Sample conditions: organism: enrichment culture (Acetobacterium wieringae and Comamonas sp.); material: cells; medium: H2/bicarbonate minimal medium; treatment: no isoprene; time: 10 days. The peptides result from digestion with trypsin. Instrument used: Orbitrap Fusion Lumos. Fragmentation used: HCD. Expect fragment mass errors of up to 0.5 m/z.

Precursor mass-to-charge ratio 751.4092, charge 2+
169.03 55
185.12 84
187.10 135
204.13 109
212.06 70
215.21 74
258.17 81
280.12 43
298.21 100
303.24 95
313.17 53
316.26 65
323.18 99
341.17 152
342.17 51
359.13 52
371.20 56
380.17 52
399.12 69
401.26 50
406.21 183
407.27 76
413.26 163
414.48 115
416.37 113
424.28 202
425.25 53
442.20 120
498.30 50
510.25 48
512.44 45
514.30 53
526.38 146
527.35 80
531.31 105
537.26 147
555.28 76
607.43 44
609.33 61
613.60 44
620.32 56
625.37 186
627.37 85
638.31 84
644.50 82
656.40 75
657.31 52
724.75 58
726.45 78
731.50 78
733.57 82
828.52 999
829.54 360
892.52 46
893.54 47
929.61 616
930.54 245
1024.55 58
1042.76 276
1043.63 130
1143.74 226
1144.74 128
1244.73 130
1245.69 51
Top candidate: EGATTLTPSLDLVGK (prob. 99%)
Modified residues: none | Theoretical neutral mass: 1500.8035 Da | Precursor error: +0.2 ppm | Intensity explained: 61% | Observed mass: 1500.804 Da
Ions assigned:
169.03 55 b2-H2O
185.12 84 unassigned
187.10 135 b2
204.13 109 y2
212.06 70 unassigned
215.21 74 unassigned
258.17 81 b3
280.12 43 unassigned
298.21 100 unassigned
303.24 95 y3
313.17 53 unassigned
316.26 65 unassigned
323.18 99 unassigned
341.17 152 b4-H2O
342.17 51 unassigned
359.13 52 b4
371.20 56 unassigned
380.17 52 unassigned
399.12 69 unassigned
401.26 50 unassigned
406.21 183 unassigned
407.27 76 unassigned
413.26 163 unassigned
414.48 115 unassigned
416.37 113 y4
424.28 202 unassigned
425.25 53 unassigned
442.20 120 b5-H2O
498.30 50 unassigned
510.25 48 unassigned
512.44 45 unassigned
514.30 53 y5-NH3
526.38 146 unassigned
527.35 80 unassigned
531.31 105 y5
537.26 147 unassigned
555.28 76 b6-H2O
607.43 44 unassigned
609.33 61 unassigned
613.60 44 unassigned
620.32 56 unassigned
625.37 186 unassigned
627.37 85 y6-NH3
638.31 84 unassigned
644.50 82 y6
656.40 75 b7-H2O
657.31 52 unassigned
724.75 58 unassigned
726.45 78 unassigned
731.50 78 y7
733.57 82 unassigned
828.52 999 y8
829.54 360 y8 isotope
892.52 46 unassigned
893.54 47 unassigned
929.61 616 y9
930.54 245 y9 isotope
1024.55 58 y10-H2O
1042.76 276 y10
1043.63 130 y10 isotope
1143.74 226 y11
1144.74 128 y11 isotope
1244.73 130 y12
1245.69 51 y12 isotope